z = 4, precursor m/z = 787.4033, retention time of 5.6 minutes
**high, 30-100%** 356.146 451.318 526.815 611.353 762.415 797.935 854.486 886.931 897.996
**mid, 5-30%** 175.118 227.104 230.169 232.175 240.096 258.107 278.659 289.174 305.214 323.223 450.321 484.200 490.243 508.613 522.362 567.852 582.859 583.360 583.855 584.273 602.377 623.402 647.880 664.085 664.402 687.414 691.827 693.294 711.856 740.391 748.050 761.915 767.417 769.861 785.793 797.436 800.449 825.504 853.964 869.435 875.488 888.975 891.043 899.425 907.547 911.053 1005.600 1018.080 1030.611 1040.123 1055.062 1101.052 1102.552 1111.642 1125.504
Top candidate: (+304.21)-K(+304.21)AEDIENDALSPEEQEEC(+57.02)K(+304.21) [99%]
PTMs: a TMTpro tag on the N-terminus, a TMTpro tag on K1, carbamidomethylation on C18 and a TMTpro tag on K19; Calculated mass: 3145.5907 Da; Error: -2.1 ppm; Matched intensity: 43%; Bond coverage: 11 of 18; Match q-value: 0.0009; Taxon: Homo sapiens
Explained peaks: 451.318 (y(1)), 611.353 (y(2)), 740.391 (y(3)), 869.435 (y(4)), 526.815 (b(4)++), 583.360 (b(5)++), 647.880 (b(6)++), 762.415 (b(8)++), 797.935 (b(9)++), 854.486 (b(10)++), 897.996 (b(11)++), 490.243 (y(5)-H2O++), 888.975 (b(11)-H2O++), 356.146 (int(PEE)), 305.214 (whole tag)

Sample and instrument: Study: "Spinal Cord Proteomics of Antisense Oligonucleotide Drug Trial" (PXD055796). Organism(s): Homo sapiens. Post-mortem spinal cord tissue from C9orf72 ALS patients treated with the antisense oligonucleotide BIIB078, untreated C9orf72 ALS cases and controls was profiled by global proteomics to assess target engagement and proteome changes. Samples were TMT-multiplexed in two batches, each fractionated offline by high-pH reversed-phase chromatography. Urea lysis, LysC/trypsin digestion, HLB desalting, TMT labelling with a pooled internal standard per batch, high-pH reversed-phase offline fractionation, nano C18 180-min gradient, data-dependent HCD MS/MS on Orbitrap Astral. Experimental condition: run type: fraction series; material: spinal cord tissue; extract: high-pH reversed-phase peptide fraction; fraction: 43. enzyme=trypsin. Spectra were recorded on Orbitrap Astral using HCD fragmentation.